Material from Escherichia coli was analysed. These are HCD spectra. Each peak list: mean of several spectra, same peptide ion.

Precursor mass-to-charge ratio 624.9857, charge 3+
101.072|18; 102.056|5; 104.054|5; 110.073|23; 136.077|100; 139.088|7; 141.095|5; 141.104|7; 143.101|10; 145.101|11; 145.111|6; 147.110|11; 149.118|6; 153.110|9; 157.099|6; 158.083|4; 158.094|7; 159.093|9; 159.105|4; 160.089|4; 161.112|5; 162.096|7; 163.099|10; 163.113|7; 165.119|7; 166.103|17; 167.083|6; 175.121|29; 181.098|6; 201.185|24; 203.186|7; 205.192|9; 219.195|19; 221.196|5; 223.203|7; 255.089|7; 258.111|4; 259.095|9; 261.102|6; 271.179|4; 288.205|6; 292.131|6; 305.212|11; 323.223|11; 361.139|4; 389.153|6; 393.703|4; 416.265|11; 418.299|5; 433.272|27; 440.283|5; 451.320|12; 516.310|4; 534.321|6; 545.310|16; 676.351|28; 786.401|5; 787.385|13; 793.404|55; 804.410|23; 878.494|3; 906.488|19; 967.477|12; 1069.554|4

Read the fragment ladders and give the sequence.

The precursor ion (m/z 624.9857, charge 3+) has a neutral mass of 1871.935 Da.

y ladder as read from the C-terminus, with water plus a proton (19.018) as the base:
y1 175.121: +156.103 = R
y2 288.205: +113.084 = L/I
y3 416.265: +128.060 = Q
y4 545.310: +129.045 = E
y5 676.351: +131.041 = M
y6 804.410: +128.059 = Q
y7 967.477: +163.067 = Y
Remainder from the last y ion to MH+: 905.47 = an open gap

b ladder from the N-terminus, baseline proton = 1.007:
b1 433.272: +432.265 = Q with the terminal +304.21
b2 534.321: +101.049 = T
b ion 793.404: +259.083 = possibly M + Q (order not shown)
b ion 906.488: +113.084 = L/I
b ion 1069.554: +163.066 = Y

Reading, N- to C-terminus: (itraq8)-QT[gap 259.083]LYQMEQLR (unresolved stretches are given as masses). I and L are not distinguished.

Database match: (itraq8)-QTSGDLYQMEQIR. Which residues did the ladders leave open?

259.083: SGD, 259.080 by calculation
Peptide mass: 1871.935 Da (calculated).

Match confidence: near certain, 99%
Assignments: Imm-Q at 101.072; Imm-E at 102.056; Imm-M at 104.054; Imm-Y at 136.077; y1-NH3+ at 158.094; y1+ at 175.121; EQ internal at 258.111; y2-NH3+ at 271.179; y2+ at 288.205; YQ internal at 292.131; intact tag at 305.212; TSGD internal at 361.139; QME internal at 389.153; y6-H2O++ at 393.703; y3+ at 416.265; b1+ at 433.272; b2-H2O+ at 516.310; b2+ at 534.321; y4+ at 545.310; y5+ at 676.351; y6-H2O+ at 786.401; y6-NH3+ at 787.385; b5+ at 793.404; y6+ at 804.410; a6+ at 878.494; b6+ at 906.488; y7+ at 967.477; b7+ at 1069.554